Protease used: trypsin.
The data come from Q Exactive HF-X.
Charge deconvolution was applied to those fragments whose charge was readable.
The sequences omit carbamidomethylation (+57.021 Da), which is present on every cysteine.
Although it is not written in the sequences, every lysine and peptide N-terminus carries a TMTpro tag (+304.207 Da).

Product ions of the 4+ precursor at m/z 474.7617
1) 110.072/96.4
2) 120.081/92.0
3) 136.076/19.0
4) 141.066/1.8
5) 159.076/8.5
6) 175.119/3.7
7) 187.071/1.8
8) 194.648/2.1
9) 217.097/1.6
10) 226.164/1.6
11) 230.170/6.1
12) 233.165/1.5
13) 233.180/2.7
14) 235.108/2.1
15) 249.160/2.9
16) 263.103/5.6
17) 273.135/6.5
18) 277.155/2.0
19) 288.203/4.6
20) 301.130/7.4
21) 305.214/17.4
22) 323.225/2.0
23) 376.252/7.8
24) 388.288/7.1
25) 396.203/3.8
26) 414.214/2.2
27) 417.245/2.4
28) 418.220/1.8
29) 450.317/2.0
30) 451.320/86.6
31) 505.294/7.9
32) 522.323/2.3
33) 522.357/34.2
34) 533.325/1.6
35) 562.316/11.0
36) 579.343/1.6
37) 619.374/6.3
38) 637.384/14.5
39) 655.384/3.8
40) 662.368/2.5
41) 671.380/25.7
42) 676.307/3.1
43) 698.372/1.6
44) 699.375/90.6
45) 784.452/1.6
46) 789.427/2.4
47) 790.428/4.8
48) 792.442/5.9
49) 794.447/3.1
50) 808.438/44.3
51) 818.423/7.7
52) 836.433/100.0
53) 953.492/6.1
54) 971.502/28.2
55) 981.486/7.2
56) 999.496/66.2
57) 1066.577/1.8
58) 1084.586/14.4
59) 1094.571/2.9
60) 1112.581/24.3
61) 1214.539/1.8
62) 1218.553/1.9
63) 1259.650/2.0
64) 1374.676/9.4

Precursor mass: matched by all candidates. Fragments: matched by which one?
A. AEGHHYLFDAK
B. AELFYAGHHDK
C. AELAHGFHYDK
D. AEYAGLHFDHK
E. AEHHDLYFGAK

Option A.

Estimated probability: 99%
Fragment matches: 836.433 (b(5)); 110.072 (immonium H); 120.081 (immonium F); 699.375 (b(4)); 451.320 (y(1)); 999.496 (b(6)); 808.438 (a(5)); 522.357 (y(2)); 971.502 (a(6)); 671.380 (a(4)); 1112.581 (b(7)); 136.076 (immonium Y); 305.214 (intact tag); 637.384 (y(3)); 1084.586 (a(7)); 562.316 (b(3)); 1374.676 (b(9)); 159.076 (int(EG-28)); 505.294 (b(2)); 376.252 (b(1)); 818.423 (b(5)-18); 301.130 (int(HY)); 981.486 (b(6)-18); 273.135 (int(HY-28)); 619.374 (y(3)-18); 263.103 (int(FD)); 249.160 (int(YL-28)); 1094.571 (b(7)-18); 414.214 (int(HYL)); 235.108 (int(FD-28)); 277.155 (int(YL)); 1259.650 (b(8)); 187.071 (int(EG)); 226.164 (y(1)^2+); 784.452 (y(4))